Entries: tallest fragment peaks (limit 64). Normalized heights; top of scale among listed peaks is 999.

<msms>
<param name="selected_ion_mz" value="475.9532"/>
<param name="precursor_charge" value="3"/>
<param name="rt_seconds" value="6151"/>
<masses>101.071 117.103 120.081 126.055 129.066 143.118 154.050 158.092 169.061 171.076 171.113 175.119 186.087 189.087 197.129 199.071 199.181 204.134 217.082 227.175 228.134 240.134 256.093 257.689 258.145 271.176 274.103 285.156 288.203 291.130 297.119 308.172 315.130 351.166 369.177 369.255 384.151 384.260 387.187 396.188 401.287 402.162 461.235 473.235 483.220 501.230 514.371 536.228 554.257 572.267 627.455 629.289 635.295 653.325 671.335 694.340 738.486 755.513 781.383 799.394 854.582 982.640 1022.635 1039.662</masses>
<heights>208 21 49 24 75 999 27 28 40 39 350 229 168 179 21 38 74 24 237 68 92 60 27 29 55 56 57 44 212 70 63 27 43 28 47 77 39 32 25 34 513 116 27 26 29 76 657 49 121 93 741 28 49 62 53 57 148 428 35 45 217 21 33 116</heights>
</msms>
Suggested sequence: GLSEGQVQLLLLR - near certain
Elemental formula: C63H112N18O19; Matched intensity: 88%; Cleavages seen: 11 of 12; From protein: Brefeldin A-inhibited guanine nucleotide-exchange protein 3 (ARFGEF3, Q5TH69); Location: 445-457; Order not fixed by the main ion series: G1-L2
Peak labels:
175.119 → y1+
288.203 → y2+
401.287 → y3+
514.371 → y4+
257.689 → y4++
627.455 → y5+
755.513 → y6+
854.582 → y7+
982.640 → y8+
1039.662 → y9+
171.113 → b2+
258.145 → b3+
387.187 → b4+
572.267 → b6+
671.335 → b7+
799.394 → b8+
158.092 → y1-NH3+
271.176 → y2-NH3+
384.260 → y3-NH3+
738.486 → y6-NH3+
1022.635 → y9-NH3+
240.134 → b3-H2O+
369.177 → b4-H2O+
554.257 → b6-H2O+
653.325 → b7-H2O+
781.383 → b8-H2O+
143.118 → a2+
186.087 → internal GQ
189.087 → internal SE-CO
199.071 → internal SE-H2O
199.181 → internal LL-CO
217.082 → internal SE
227.175 → internal LL
228.134 → internal QV
256.093 → internal SEG-H2O
274.103 → internal SEG
285.156 → internal GQV
297.119 → internal EGQ-H2O
315.130 → internal EGQ
402.162 → internal SEGQ
101.071 → immonium Q

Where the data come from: In terms of species, the sample is from Homo sapiens. Sample conditions: strain: A549; material: cells; treatment: TNF-alpha; extract: diGly ubiquitin remnant enrichment, SCX fractionation; method: SILAC labelling; fraction: 2. Digested with trypsin. The data were collected using HCD fragmentation.